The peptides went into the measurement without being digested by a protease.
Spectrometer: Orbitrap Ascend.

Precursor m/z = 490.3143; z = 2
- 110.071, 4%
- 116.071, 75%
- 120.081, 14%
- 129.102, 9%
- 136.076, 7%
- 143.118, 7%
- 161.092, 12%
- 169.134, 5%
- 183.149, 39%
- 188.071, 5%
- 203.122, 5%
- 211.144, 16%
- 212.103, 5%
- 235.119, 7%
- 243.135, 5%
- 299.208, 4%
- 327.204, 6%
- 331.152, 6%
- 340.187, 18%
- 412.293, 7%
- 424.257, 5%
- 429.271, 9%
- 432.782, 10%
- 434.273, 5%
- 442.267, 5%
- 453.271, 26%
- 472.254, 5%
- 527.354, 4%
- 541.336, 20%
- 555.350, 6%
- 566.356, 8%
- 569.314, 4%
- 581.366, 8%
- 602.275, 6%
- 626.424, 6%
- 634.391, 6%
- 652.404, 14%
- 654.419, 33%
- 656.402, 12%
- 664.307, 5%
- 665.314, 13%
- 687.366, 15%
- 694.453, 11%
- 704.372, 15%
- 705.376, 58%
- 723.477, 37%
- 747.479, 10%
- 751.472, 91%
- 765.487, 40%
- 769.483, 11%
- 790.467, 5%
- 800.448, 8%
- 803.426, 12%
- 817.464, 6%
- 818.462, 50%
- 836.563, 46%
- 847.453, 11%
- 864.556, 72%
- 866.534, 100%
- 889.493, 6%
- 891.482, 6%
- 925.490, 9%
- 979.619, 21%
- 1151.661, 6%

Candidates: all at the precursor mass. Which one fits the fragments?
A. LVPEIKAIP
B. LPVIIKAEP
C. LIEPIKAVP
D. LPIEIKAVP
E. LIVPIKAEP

D. Matching b and y ions: 5 for A, 6 for B, 9 for C, 12 for D and 4 for E.

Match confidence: 99%
Fragment assignments:
116.071: y_1
527.354: y_5
656.402: y_6
769.483: y_7
866.534: y_8
211.144: b_2
453.271: b_4
566.356: b_5
694.453: b_6
765.487: b_7
864.556: b_8
432.782: b_8 2+
751.472: y_7-H2O
747.479: b_7-H2O
183.149: a_2
836.563: a_8
979.619: parent
243.135: IE internal
299.208: KAV internal
340.187: PIE internal
412.293: IKAV internal
442.267: EIKA internal
581.366: PIEIK internal
652.404: PIEIKA internal